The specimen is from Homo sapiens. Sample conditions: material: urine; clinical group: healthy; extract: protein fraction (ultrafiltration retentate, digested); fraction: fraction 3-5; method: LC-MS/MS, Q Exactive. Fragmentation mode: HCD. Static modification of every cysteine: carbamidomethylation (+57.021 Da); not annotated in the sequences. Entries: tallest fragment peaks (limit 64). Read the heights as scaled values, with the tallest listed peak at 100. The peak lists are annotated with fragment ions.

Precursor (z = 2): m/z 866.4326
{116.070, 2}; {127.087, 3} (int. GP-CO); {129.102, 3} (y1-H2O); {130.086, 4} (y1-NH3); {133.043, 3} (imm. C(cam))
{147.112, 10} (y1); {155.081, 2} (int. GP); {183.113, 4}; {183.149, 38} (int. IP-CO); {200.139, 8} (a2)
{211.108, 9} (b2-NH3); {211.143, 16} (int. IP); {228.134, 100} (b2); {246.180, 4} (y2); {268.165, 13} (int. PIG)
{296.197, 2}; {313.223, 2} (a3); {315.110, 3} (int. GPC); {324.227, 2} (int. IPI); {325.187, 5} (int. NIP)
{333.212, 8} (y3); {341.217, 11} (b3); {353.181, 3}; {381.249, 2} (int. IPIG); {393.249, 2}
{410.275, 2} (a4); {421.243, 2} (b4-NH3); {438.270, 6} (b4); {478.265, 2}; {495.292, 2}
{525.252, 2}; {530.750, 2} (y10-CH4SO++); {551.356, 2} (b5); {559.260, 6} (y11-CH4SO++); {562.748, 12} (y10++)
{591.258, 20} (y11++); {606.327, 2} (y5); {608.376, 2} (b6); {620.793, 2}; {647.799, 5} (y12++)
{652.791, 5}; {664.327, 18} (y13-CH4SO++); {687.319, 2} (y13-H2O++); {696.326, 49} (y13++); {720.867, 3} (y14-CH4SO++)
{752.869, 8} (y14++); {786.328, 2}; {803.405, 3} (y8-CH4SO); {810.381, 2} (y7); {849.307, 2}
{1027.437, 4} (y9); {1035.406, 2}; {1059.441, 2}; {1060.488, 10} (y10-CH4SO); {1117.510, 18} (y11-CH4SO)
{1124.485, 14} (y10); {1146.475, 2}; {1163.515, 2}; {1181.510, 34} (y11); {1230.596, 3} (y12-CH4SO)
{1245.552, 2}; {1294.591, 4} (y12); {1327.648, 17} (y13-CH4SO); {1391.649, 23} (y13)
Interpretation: INIPIGPCGGM[Oxidation]CLSVK - secure, 99%
Modified residues: oxidation on M11; Molecular formula: C73H126N20O22S3; Share of listed intensity explained: 93%; Backbone bonds with an ion: 11 of 15; Taxon: Homo sapiens